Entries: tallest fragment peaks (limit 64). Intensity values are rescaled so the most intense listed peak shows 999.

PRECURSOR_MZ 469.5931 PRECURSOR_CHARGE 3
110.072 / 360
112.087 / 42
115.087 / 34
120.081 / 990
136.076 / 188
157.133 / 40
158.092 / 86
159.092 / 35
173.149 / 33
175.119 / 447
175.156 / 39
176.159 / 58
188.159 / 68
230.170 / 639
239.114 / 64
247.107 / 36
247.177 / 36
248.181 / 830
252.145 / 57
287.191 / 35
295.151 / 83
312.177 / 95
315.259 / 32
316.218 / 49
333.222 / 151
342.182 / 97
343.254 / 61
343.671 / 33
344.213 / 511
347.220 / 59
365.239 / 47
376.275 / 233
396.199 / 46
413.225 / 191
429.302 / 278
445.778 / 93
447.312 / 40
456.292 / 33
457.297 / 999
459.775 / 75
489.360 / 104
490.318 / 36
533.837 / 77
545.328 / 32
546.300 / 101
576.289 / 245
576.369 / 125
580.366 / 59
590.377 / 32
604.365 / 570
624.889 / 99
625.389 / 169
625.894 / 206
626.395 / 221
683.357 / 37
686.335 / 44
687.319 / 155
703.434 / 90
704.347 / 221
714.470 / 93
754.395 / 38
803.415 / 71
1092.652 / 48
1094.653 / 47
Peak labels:
| m/z | ion |
|---|---|
| 175.119 | y1 |
| 312.177 | y2 |
| 413.225 | y3 |
| 576.289 | y4 |
| 704.347 | y5 |
| 803.415 | y6 |
| 344.213 | b1 |
| 457.297 | b2 |
| 604.365 | b3 |
| 703.434 | b4 |
| 158.092 | y1-NH3 |
| 295.151 | y2-NH3 |
| 396.199 | y3-NH3 |
| 686.335 | y5-H2O |
| 687.319 | y5-NH3 |
| 343.671 | y5-H2O 2+ |
| 316.218 | a1 |
| 429.302 | a2 |
| 576.369 | a3 |
| 239.114 | int TH |
| 110.072 | H immonium |
| 112.087 | R-NH3 immonium |
| 120.081 | F immonium |
| 136.076 | Y immonium |
| 230.170 | whole tag |
Proposed sequence: [TMT6plex]-NLFVQYTHR
Est. probability: 0.99
Next best: none in contention
Modified residues: a TMT 6/10/11-plex tag on the N-terminus
Chemical formula: C62[13C]4H100N17[15N]O16
Monoisotopic mass: 1405.7669 Da
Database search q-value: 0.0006
From protein: Galectin (F6VZR0)
Protein positions: 119-127
Order not fixed by the main ion series: none

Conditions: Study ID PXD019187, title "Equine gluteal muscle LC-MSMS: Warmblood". The sample comes from Equus caballus. Experimental condition: strain: Warmblood; material: gluteus medius muscle; mixed groups: myofibrillar myopathy and control horses in one TMT10 set; extract: RIPA buffer protein extract, tryptic peptides. The proteins were cleaved with trypsin. The peptides were measured on Q Exactive HF.